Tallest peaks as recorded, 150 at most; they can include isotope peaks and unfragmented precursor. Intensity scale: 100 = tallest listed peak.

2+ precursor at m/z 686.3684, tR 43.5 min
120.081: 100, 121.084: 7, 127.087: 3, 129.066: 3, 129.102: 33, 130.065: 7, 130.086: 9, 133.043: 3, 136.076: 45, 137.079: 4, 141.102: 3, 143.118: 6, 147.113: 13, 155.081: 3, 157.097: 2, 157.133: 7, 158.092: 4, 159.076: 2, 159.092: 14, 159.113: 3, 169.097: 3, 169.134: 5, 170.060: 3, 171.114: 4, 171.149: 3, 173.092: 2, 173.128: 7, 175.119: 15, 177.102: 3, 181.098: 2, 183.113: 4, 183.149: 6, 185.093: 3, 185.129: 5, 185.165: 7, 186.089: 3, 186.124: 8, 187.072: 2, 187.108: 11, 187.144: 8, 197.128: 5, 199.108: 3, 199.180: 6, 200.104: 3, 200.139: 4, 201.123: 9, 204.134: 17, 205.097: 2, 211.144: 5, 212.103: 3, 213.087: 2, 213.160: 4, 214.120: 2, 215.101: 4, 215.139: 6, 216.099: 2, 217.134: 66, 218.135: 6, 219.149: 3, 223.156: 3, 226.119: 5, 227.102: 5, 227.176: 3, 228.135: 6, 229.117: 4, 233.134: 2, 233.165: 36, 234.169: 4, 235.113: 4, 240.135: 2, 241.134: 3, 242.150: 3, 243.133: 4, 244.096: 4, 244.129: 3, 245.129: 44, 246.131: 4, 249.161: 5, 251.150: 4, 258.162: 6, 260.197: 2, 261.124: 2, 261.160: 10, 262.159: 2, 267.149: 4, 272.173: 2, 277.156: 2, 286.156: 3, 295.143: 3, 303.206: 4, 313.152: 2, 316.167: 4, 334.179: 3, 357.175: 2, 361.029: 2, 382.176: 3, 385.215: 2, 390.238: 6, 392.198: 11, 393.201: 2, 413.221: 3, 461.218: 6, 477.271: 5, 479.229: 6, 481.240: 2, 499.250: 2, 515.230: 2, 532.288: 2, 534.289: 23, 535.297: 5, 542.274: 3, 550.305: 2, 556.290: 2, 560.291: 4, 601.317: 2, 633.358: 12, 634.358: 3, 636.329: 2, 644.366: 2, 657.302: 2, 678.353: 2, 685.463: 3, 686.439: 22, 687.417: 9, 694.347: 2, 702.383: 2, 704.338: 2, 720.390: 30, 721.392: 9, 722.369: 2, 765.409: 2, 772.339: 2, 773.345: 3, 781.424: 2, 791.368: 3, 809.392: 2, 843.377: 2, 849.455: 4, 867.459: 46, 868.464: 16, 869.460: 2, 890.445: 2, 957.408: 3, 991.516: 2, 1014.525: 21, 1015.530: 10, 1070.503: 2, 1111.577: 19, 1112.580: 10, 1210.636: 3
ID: LFPFFSVGSSVGK (0.99)
Modified residues: none | Formula: C67H98N14O17 | Share of listed intensity explained: 60% | Bonds covered: 11 of 12 | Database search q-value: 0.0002 | Protein match: B30.2/SPRY domain-containing protein (LOC101751153, A0A8V0XRP2) | Species: Gallus gallus | Measured neutral mass: 1370.722 Da
Fragment matches: 120.081 -> imm(F); 121.084 -> imm(F) iso1; 129.102 -> y1-H2O; 130.086 -> y1-NH3; 147.113 -> y1; 157.097 -> internal VG; 186.124 -> y2-H2O; 187.108 -> y2-NH3; 204.134 -> y2; 217.134 -> internal FP-CO; 218.135 -> internal FP-CO iso1; 226.119 -> internal SVG-H2O; 233.165 -> a2; 234.169 -> a2 iso1; 244.129 -> internal SVG; 245.129 -> internal FP; 246.131 -> internal FP iso1; 261.160 -> b2; 267.149 -> internal FF-CO; 295.143 -> internal FF; 303.206 -> y3; 316.167 -> internal FSV-H2O; 334.179 -> internal FSV; 382.176 -> internal FFS; 390.238 -> y4; 392.198 -> internal FPF; 393.201 -> internal FPF iso1; 477.271 -> y5; 479.229 -> internal PFFS; 499.250 -> y10-NH3^2+; 534.289 -> y6; 535.297 -> y6 iso1; 556.290 -> y11^2+; 633.358 -> y7; 634.358 -> y7 iso1; 702.383 -> y8-H2O; 720.390 -> y8; 721.392 -> y8 iso1; 849.455 -> y9-H2O; 867.459 -> y9; 868.464 -> y9 iso1; 869.460 -> y9 iso2; 1014.525 -> y10; 1015.530 -> y10 iso1; 1111.577 -> y11; 1112.580 -> y11 iso1

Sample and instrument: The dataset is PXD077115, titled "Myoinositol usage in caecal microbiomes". The sample material stems from Gallus gallus. The study asks how gut bacteria of laying hens use myo-inositol, using anaerobic enrichment cultures from ileal and caecal digesta of three hens grown in minimal medium without myo-inositol, with unlabelled myo-inositol or with 13C-labelled myo-inositol. Cultures were sampled over a 36 h time course for metaproteomics with protein stable-isotope probing and 13C-NMR metabolomics. Culture cell pellets washed in PBS, lysed in SDS buffer, SDS-PAGE with in-gel trypsin digestion, C18 stage-tip cleanup; label-free LC-MS/MS on Orbitrap; protein-SIP analysis with Sipros4. The sample: material: enrichment culture cell pellet from caecal digesta; treatment: 13C-labelled myo-inositol, 1 mM; dose: 1 mM; time: 8 hour incubation; medium: anaerobic minimal medium, 39 °C. The protease here was trypsin. Setup: Q Exactive HF, HCD.